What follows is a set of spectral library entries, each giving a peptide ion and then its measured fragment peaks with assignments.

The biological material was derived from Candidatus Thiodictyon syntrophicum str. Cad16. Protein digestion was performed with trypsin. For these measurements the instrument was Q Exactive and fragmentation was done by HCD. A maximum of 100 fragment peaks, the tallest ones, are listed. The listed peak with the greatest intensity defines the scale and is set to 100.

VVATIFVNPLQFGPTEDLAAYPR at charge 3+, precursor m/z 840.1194
120.081	43	imm(F)
127.847	7	?
136.076	21	imm(Y)
147.770	7	?
151.680	7	?
155.064	6	?
159.092	12	?
171.113	10	int VA
171.149	81	a2
172.459	8	?
175.119	22	y1
183.149	10	int PL-CO
184.015	8	?
187.109	8	?
199.108	15	int PT
199.144	49	b2
201.036	9	?
201.123	15	int DL-CO
211.143	9	int PL
217.630	9	?
219.205	8	?
229.118	22	int DL
240.670	9	?
255.144	10	y2-NH3
256.041	10	?
268.165	12	?
270.181	19	b3
272.172	45	y2
282.179	10	?
311.406	9	?
325.187	13	int NPL
328.646	10	?
339.203	48	int PLQ
353.217	23	b4-H2O
359.789	12	?
385.243	15	int VATI
392.741	10	?
435.235	51	y3
466.301	16	b5-H2O
484.312	13	b5
506.273	45	y4
514.233	12	?
566.039	12	?
566.785	27	y10(2+)
577.312	26	y5
646.327	17	?
690.393	57	y6
805.421	55	y7
831.456	23	?
934.463	14	y8
943.533	20	?
944.540	21	?
1043.609	24	?
1132.571	100	y10
1189.583	87	y11
1246.208	16	?
1336.651	71	y12
1464.727	20	?
1468.781	16	?
1850.602	16	?
1883.556	15	?
2069.543	16	?
2306.354	18	?
2323.579	17	?
Match confidence: 99%